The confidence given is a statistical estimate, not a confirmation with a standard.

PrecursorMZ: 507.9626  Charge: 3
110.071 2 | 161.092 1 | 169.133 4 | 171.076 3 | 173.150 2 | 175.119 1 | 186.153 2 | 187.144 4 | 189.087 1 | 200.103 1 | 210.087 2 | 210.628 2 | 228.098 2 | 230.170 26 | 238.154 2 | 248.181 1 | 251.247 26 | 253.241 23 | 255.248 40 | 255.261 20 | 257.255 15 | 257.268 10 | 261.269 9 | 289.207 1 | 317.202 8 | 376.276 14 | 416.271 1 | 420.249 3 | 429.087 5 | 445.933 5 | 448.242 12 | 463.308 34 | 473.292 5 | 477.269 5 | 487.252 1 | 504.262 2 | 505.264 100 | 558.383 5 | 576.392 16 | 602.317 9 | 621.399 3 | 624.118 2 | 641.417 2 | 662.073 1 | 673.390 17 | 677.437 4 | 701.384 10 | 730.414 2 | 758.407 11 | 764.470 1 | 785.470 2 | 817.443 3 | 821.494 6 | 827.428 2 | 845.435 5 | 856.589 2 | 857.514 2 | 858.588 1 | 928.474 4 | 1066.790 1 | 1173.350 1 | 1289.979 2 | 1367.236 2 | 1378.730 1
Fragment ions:
  376.28 y1 +K(+229.16)
  463.31 y2 +S
  576.39 y3 +L
  677.44 y4 +T
  764.47 y5 +S
  821.49 y6 +G
  317.20 b1 +(+229.16)-S
  448.24 b2 +M
  505.26 b3 +G
  602.32 b4 +P
  701.38 b5 +V
  758.41 b6 +G
  845.44 b7 +S
  558.38 y3-H2O
  487.25 b3-H2O
  827.43 b7-H2O
  928.47 b8-H2O
  289.21 a1
  420.25 a2
  477.27 a3
  673.39 a5
  730.41 a6
  817.44 a7
  161.09 internal-ST-CO
  171.08 internal-ST-H2O
  189.09 internal-ST
  230.17 tag ion
Hits:
  (+229.16)-SMGPVGSTLSK(+229.16) [99%]
Calculated monoisotopic mass: 1520.8638 Da
Error: +1.4 ppm
Explained intensity: 59%
Cleavages seen: 10 of 10
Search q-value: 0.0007
From protein: phosphoenolpyruvate carboxykinase (GTP) (A0A3Q2FEZ2)
Residues: 153-163
Measured neutral mass: 1520.866 Da
Specificity: one end was not made by the enzyme
Stretches of unproven order: none

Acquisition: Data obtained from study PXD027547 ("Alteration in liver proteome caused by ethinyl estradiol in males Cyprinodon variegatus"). Derived from Cyprinodon variegatus. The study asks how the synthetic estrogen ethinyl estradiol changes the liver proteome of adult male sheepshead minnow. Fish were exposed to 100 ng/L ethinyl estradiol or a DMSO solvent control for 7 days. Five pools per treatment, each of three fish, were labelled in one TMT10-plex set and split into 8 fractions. Sample details: run type: fraction series; material: liver; sex: male; TMT mix: 5 ethinyl estradiol 100 ng/L pools and 5 solvent control (DMSO) pools; time: 7 days exposure. Digestion: trypsin. MS used: LTQ Orbitrap Elite.